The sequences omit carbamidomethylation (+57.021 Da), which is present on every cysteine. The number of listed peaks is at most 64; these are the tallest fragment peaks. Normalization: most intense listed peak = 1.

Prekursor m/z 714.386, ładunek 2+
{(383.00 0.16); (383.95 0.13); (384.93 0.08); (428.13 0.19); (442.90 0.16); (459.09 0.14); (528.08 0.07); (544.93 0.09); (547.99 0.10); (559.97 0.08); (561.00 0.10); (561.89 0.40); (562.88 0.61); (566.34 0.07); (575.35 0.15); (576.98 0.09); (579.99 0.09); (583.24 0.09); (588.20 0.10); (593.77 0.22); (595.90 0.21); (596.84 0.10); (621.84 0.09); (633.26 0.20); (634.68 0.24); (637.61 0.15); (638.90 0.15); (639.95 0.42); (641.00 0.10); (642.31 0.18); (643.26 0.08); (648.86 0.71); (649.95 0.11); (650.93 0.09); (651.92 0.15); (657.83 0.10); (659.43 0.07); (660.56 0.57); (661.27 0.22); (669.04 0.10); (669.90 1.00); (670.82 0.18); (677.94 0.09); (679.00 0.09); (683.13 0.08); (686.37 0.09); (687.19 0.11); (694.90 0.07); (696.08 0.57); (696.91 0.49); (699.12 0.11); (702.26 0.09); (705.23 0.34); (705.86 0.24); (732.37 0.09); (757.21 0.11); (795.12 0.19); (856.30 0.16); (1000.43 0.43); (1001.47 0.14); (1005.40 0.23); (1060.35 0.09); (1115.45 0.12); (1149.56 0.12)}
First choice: no reliable match
Neutral mass: 1426.757 Da

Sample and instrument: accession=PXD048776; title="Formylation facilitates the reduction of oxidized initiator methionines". The sample was obtained from Escherichia coli. Enzymatic digestion was performed using trypsin. Note that fragmentation was by CID. Fragments were measured at unit resolution, so match them within 0.5 m/z.